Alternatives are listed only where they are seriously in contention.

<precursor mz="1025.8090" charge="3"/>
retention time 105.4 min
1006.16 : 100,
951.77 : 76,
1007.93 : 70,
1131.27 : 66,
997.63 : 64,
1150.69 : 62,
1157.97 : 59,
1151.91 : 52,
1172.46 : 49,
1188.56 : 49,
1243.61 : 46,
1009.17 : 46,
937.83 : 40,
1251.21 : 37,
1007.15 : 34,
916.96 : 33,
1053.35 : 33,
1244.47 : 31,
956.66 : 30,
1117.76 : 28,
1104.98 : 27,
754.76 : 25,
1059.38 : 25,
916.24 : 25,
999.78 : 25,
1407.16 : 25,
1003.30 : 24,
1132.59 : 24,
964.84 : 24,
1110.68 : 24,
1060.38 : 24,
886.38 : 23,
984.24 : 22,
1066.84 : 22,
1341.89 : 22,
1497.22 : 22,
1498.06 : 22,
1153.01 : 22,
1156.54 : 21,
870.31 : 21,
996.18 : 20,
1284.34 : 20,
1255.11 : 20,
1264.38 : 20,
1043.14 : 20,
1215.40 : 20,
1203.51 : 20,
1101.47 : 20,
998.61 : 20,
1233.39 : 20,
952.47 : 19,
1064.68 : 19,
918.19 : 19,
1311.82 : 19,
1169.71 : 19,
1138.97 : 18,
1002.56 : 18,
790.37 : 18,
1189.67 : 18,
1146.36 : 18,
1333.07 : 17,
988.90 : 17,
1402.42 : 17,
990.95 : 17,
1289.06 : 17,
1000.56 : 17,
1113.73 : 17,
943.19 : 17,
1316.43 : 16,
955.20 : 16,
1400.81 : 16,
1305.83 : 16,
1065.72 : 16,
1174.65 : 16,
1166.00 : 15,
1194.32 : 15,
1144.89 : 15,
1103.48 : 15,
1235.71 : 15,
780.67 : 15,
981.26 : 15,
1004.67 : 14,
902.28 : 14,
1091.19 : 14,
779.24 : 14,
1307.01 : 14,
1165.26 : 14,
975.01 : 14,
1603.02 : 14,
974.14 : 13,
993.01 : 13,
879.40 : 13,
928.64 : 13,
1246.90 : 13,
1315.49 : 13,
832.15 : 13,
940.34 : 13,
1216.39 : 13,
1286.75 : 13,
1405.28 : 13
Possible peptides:
#1 MKEEEVEALLAGQEDSNGC(+57.02)IN(+0.98)YEAFVK at M+1 [0.65]
#2 MKEEEVEALLAGQEDSN(+0.98)GC(+57.02)IN(+0.98)YEAFVK [0.10]
#3 MKEEEVEALLAGQ(+0.98)EDSN(+0.98)GC(+57.02)INYEAFVK [0.05]
#4 something else [0.20]
Measured neutral mass: 3074.405 Da (M+1 peak)
Annotation (first sequence): 779.24 b14++; 916.24 y16++; 937.83 b17++; 951.77 y17++; 984.24 y8; 1059.38 b9; 1165.26 y21++; 1172.46 b10; 1243.61 b11; 1244.47 b11 isotope; 1315.49 y11; 1402.42 y12

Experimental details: Proteins were cut into peptides with trypsin. Fragmentation technique: CID. Fragment masses are of low resolution, good to about 0.5 m/z.